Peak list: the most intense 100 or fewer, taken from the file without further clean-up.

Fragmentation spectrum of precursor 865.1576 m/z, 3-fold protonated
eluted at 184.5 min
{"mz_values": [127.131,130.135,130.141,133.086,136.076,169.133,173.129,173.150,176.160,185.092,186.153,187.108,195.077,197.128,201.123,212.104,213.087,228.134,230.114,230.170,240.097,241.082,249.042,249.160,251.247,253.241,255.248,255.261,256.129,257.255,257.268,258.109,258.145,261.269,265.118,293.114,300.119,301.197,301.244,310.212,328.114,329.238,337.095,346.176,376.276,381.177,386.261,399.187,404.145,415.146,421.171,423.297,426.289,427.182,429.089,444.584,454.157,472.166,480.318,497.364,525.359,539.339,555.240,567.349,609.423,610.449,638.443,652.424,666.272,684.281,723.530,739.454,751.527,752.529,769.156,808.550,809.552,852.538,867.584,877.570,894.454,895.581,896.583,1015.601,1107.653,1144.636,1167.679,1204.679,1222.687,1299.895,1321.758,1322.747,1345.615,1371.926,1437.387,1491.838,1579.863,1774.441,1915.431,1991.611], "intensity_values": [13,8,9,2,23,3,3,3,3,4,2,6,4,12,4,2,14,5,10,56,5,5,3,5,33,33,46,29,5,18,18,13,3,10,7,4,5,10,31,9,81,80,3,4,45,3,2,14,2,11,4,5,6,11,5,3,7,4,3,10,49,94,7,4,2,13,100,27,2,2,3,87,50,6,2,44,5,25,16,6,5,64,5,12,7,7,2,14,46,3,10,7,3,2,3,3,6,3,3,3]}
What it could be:
  [TMT6plex]-VPVILGSPDDVQEYISIYK[TMT6plex] [99%]
PTMs: a TMT 6/10/11-plex tag on the N-terminus and a TMT 6/10/11-plex tag on K19
Calculated monoisotopic mass: 2592.4457 Da
Mass error: +2.0 ppm
Share of listed intensity explained: 78%
Cleavages seen: 17 of 18
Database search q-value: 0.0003
Peak labels: b4 (638.443); y2 (539.339); y4 (739.454); internal-PDD (328.114); b1 (329.238); b7 (895.581); tag ion (230.170); b5 (751.527); b3 (525.359); b10 (1222.687); y1 (376.276); b6 (808.550); a1 (301.244); y3 (652.424); y5 (852.538); immonium Y (136.076); a7 (867.584); b10-H2O (1204.679); internal-PD (213.087); internal-QE (258.109); tag reporter (127.131); a4 (610.449); internal-PV (197.128); y6 (1015.601); internal-SPDD (415.146); internal-PDDV (427.182); b11 (1321.758); a3 (497.364); internal-QE-CO (230.114); internal-PVI (310.212); tag reporter (130.141); tag reporter (130.135); y7 (1144.636); b9 (1107.653); internal-EY-CO (265.118); internal-PDDVQ (555.240); b5 isotope (752.529); b2 (426.289); b7-H2O (877.570); internal-QE-H2O (240.097); internal-SPD (300.119); b6 isotope (809.552); b7 isotope (896.583); internal-PVIL (423.297); internal-VQ (228.134); internal-SP (185.092); internal-QEY (421.171); internal-EY (293.114); internal-PVILGS (567.349); internal-IS (201.123); internal-IS-CO (173.129); a5 (723.530); internal-PV-CO (169.133); internal-PVILG (480.318); internal-LGS (258.145); internal-PDDVQE (684.281)

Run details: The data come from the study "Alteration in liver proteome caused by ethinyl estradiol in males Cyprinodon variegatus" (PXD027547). Sample from Cyprinodon variegatus. Sample details: run type: fraction series; material: liver; sex: male; TMT mix: 5 ethinyl estradiol 100 ng/L pools and 5 solvent control (DMSO) pools; time: 7 days exposure. Digested with trypsin. Which instrument? LTQ Orbitrap Elite.